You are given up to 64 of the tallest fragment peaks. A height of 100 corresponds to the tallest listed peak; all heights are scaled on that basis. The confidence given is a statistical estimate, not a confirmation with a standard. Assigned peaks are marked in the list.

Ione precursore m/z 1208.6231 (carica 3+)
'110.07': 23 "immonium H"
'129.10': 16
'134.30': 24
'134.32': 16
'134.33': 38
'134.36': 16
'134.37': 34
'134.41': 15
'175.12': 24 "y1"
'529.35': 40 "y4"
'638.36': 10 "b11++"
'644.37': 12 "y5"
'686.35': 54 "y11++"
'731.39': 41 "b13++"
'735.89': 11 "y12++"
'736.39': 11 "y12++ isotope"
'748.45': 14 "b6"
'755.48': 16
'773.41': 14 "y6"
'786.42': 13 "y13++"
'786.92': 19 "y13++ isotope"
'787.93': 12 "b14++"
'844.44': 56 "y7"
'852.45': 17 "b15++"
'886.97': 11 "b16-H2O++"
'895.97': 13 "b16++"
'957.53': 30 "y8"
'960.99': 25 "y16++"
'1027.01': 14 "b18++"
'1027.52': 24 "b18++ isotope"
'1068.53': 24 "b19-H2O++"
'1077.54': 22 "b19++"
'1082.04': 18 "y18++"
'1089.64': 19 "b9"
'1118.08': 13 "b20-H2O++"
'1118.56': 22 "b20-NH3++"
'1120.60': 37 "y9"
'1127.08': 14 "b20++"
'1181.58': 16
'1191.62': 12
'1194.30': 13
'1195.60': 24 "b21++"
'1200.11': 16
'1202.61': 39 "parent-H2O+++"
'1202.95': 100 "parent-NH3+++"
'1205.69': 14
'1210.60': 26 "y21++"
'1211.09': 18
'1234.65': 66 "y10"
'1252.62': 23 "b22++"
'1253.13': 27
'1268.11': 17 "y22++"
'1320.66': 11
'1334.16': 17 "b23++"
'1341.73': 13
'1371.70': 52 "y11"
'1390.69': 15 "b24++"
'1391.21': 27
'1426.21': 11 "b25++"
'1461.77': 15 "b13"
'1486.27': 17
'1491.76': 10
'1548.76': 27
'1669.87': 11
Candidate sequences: {"RVILHELLDDAADLESFDTVHNYIAEDQIIR": "99%"}
Mods: none | Explained intensity: 72% | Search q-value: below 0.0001 | Protein: 3'-phosphate/5'-hydroxy nucleic acid ligase (Amuc_0909, B2UQK6) | Protein's organism: Akkermansia muciniphila | Order not shown by the fragments: R1-E6, L7-D9, A12-D13, F17-D18, Q28-I30

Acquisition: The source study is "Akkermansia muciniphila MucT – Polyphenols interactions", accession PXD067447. The biological material was derived from Akkermansia muciniphila ATCC BAA-835. Sample conditions: strain: MucT (ATCC BAA-835); material: cells; medium: basal medium; treatment: vehicle control; time: 21 h. Peptides were generated by digestion with trypsin. Acquisition details: instrument Orbitrap Exploris 480, fragmentation HCD.